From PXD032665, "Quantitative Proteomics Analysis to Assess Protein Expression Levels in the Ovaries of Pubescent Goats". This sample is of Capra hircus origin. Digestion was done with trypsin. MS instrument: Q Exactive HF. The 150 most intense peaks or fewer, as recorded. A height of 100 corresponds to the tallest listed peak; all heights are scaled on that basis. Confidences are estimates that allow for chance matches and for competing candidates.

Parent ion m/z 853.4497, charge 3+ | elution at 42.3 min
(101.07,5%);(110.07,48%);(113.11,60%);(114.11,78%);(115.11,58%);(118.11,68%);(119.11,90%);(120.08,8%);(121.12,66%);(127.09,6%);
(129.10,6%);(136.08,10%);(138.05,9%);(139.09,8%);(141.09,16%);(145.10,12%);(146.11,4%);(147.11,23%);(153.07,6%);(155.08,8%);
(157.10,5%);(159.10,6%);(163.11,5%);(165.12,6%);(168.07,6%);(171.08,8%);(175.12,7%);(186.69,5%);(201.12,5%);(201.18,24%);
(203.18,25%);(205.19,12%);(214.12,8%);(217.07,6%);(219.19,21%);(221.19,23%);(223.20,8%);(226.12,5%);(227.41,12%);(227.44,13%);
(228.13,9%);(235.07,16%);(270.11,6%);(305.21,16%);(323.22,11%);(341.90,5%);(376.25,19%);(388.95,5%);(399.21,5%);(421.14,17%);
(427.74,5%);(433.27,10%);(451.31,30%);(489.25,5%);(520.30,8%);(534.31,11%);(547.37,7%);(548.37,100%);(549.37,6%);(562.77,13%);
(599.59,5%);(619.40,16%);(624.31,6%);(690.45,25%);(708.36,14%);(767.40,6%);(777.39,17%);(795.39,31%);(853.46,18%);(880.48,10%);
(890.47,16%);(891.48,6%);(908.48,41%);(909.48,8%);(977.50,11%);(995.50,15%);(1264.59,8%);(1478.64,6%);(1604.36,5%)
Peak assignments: 548.37 y2, 119.11 reporter ion, 114.11 reporter ion, 118.11 reporter ion, 121.12 reporter ion, 113.11 reporter ion, 115.11 reporter ion, 908.48 b6, 795.39 b5, 451.31 y1, 690.45 y4, 376.25 b1, 777.39 b5-H2O, 890.47 b6-H2O, 619.40 y3, 305.21 tag ion, 995.50 b7, 708.36 b4, 977.50 b7-H2O, 534.31 b3, 433.27 b2, 880.48 a6, 909.48 b6 isotope, 767.40 a5, 549.37 y2 isotope
Call: [iTRAQ8plex]-AGTC[Propionamide]SISM[Oxidation]ADVDLNVAAPK[iTRAQ8plex] (0.90)
Modifications: an iTRAQ 8-plex tag on the N-terminus, propionamide on C4, oxidation on M8 and an iTRAQ 8-plex tag on K19; Precursor error: -2.7 ppm; Backbone bonds with an ion: 11 of 18; Neutral mass: 2557.327 Da; Residues the ladder does not order: M8-V15